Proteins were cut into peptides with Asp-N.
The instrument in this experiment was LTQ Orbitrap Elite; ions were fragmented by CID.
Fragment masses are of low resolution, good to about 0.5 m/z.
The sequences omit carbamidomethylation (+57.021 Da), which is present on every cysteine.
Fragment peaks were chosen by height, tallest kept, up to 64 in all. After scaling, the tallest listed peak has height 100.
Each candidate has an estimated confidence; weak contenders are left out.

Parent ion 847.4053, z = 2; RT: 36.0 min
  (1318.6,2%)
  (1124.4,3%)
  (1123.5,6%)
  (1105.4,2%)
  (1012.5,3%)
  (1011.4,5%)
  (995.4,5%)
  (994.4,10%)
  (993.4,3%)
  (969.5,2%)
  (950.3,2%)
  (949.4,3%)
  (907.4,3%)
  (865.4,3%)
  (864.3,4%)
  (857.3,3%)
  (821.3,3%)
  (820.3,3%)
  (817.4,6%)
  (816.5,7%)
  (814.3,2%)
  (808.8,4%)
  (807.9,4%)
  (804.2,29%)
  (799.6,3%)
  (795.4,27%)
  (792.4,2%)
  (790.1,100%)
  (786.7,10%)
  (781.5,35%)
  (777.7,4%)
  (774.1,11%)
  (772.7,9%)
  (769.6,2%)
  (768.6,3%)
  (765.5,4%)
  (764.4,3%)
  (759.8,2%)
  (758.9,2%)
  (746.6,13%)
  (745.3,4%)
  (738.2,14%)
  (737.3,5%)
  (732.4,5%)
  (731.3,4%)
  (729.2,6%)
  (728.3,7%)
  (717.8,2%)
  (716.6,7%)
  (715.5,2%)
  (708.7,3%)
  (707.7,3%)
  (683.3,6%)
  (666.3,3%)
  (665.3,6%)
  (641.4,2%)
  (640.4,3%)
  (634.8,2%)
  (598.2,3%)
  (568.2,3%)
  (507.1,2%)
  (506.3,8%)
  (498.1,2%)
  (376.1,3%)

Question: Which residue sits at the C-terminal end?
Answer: Serine [S].

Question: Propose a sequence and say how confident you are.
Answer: DFYKEHENVRNRS
Confidence: secure

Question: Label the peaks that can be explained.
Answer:
| m/z | ion |
|---|---|
| 790.1 | y12++ |
| 795.4 | b12++ |
| 994.4 | y8-NH3 |
| 506.3 | y8++ |
| 728.3 | y6-NH3 |
| 665.3 | b5-H2O |
| 1123.5 | y9-NH3 |
| 683.3 | b5 |
| 1011.4 | y8 |
| 995.4 | y8-NH3 isotope |
| 745.3 | y6 |
| 949.4 | b7 |
| 1012.5 | y8 isotope |
| 376.1 | y3 |
| 820.3 | b6 |
| 993.4 | y8-H2O |
| 1124.4 | y9-NH3 isotope |
| 1318.6 | b10 |
| 950.3 | b7 isotope |

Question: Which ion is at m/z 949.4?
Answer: It is b7 at m/z 949.4: the first 7 residues (DFYKEHE), charge 1+.